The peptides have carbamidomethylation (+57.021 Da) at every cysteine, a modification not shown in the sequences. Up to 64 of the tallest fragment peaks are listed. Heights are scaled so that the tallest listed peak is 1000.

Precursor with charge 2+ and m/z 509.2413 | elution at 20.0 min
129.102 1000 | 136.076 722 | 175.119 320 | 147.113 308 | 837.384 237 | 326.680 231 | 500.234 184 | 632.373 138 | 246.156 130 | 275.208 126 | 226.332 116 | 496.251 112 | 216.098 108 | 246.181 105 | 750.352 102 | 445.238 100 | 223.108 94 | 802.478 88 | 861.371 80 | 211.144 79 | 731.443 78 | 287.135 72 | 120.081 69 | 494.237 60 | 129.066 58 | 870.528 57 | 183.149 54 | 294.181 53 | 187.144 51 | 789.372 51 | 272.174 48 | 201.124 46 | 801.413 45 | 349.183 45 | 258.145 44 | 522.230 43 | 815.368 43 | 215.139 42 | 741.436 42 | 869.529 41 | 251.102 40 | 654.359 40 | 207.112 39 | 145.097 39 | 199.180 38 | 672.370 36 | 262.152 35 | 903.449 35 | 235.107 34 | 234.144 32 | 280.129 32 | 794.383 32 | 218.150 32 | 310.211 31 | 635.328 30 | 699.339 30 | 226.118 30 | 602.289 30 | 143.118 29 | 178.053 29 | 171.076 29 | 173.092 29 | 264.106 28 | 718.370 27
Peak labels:
imm F: 120.081
imm Y: 136.076
y1: 175.119
a2: 223.108
b2: 251.102
y2: 262.152
y5 2+: 326.680
y3: 349.183
a4: 494.237
y4: 496.251
prec-H2O 2+: 500.234
b4: 522.230
y5-NH3: 635.328
y6-NH3: 750.352
y7-NH3: 837.384
What it could be:
1) YSDRFSSR, high, 99%
Chemical formula: C43H64N14O15 | Monoisotopic mass: 1016.4676 Da | Precursor mass error: +0.5 ppm | Intensity explained: 37% | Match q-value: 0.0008 | Measured neutral mass: 1016.468 Da | Stretches of unproven order: Y1-S2
Probable second peptide in the scan: TNAVSEIKR (2+, m/z 509.29): b2 216.098, b3 287.135, y5 632.373, y6 731.443, y7 802.478

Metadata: The sample originates from Rattus norvegicus. Experimental condition: strain: Brown Norway; material: visual cortex. Protease for the digest: trypsin. Mass spectrometer used: Orbitrap Exploris 480.